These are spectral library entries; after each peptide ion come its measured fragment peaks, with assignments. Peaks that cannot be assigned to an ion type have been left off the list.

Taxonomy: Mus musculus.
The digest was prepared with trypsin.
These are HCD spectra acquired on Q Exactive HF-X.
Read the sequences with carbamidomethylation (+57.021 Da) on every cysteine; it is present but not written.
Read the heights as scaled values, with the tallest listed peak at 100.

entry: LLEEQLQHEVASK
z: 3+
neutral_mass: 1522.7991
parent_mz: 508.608
(101.072,10) immonium Q
(102.056,6) immonium E
(110.072,7) immonium H
(129.102,61) y1-H2O
(130.086,16) y1-NH3
(147.113,30) y1
(199.180,100) a2
(216.136,6) y2-H2O
(227.176,27) b2
(234.145,18) y2
(305.182,19) y3
(369.138,18) internal EEQ-H2O
(387.150,11) internal EEQ
(391.200,8) y7-NH3^2
(404.250,10) y4
(511.275,6) y9-H2O^2
(511.768,14) y9-NH3^2
(515.281,20) y5-H2O
(533.293,11) y5
(575.798,11) y10-H2O^2
(584.802,19) y10^2
(640.317,39) y11-H2O^2
(640.815,43) y11-NH3^2
(649.322,54) y11^2
(670.352,22) y6
(697.357,12) y12-NH3^2
(705.865,32) y12^2
(781.388,6) y7-NH3
(798.413,15) y7
(911.499,15) y8
Est. probability: 99%

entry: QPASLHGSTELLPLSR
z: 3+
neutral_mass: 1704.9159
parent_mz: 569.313
(101.072,4) a1
(102.056,15) immonium E
(110.072,22) immonium H
(175.119,14) y1
(236.648,25) y4^2
(262.153,4) y2
(308.664,7) b6-H2O^2
(375.236,6) y3
(380.693,4) b8-H2O^2
(431.218,4) b9-H2O^2
(472.289,100) y4
(479.265,5) b5-H2O
(495.737,19) b10-H2O^2
(552.277,13) b11-H2O^2
(563.309,12) prec-H2O^3
(585.380,16) y5
(698.458,13) y6
(827.506,5) y7
(862.411,5) b9-NH3
(990.479,3) b10-H2O
(991.448,25) b10-NH3
(1072.600,6) y10
(1104.533,17) b11-NH3
Est. probability: 99%

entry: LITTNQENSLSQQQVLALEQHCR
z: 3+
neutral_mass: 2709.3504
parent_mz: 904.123
(101.071,9) immonium Q
(175.120,10) y1
(185.092,6) internal TT-H2O
(199.181,100) a2
(203.102,9) internal TT
(215.140,6) internal IT
(216.099,21) internal TN
(227.176,60) b2
(243.108,8) internal NQ
(257.124,7) internal QQ
(299.135,9) internal TTN-H2O
(310.213,6) b3-H2O
(315.166,8) internal NSL
(317.146,5) internal TTN
(328.222,17) b3
(335.149,17) y2
(344.156,8) internal TNQ
(411.261,8) b4-H2O
(421.701,6) y6^2
(422.202,7) y6^2+i
(445.205,6) internal TTNQ
(457.216,11) y7^2
(472.210,23) y3
(513.762,10) y8^2
(543.309,7) b5
(600.266,26) y4
(654.348,7) b6-NH3
(729.309,36) y5
(746.870,6) y12-NH3^2
(755.379,11) y12^2
(798.902,38) y13^2
(842.395,36) y6
(855.437,17) y14^2
(895.416,7) y7-H2O
(896.402,6) y7-NH3
(898.446,6) prec-NH3^3
(898.953,23) y15^2
(913.431,49) y7
(955.977,45) y16^2
(1011.985,15) y17-NH3^2
(1020.502,36) y17^2
(1026.512,55) y8
(1076.013,24) y18-NH3^2
(1084.524,14) y18^2
(1125.580,21) y9
(1133.032,16) y19-NH3^2
(1141.557,33) y19^2
(1183.554,7) y20-NH3^2
(1192.086,22) y20^2
(1233.598,6) y21-H2O^2
(1234.082,14) y21-NH3^2
(1242.607,42) y21^2
(1253.633,18) y10
(1596.767,7) y13
Est. probability: 99%

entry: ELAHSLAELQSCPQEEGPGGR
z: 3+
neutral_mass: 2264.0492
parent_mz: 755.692
(101.071,11) immonium Q
(133.043,16) immonium C(cam)
(226.119,22) b4^2
(272.135,15) y3-NH3
(386.214,10) y4
(443.236,27) y5
(455.210,7) y9-NH3^2
(463.720,47) y9^2
(482.758,7) b9^2
(543.737,7) y10^2
(572.279,19) y6
(581.300,6) b11-H2O^2
(590.301,10) b11^2
(633.338,6) b6-H2O
(701.323,20) y7
(722.386,13) b7
(829.379,9) y8
(833.412,12) b8-H2O
(851.426,42) b8
(926.432,100) y9
(964.509,22) b9
(1086.464,10) y10
(1092.574,11) b10
(1161.587,7) b11-H2O
(1173.493,17) y11
Est. probability: 99%

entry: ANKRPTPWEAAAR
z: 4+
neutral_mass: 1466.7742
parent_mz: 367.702
(102.056,47) immonium E
(112.087,7) immonium R-NH3
(158.092,18) a2
(159.091,24) immonium W
(169.061,8) b2-NH3
(175.119,66) y1
(186.087,8) b2
(194.619,13) y4^2
(229.130,16) y2-NH3
(246.156,47) y2
(300.167,7) y3-NH3
(317.194,95) y3
(317.844,6) b8^3
(334.695,11) b6^2
(374.217,9) b7-H2O^2
(383.221,13) b7^2
(388.230,100) y4
(467.252,12) b8-H2O^2
(476.259,34) b8^2
(499.261,26) y5-H2O
(517.272,24) y5
(531.779,6) b9-H2O^2
(540.784,22) b9^2
(650.374,9) b6-H2O
(668.382,13) b6
Est. probability: 99%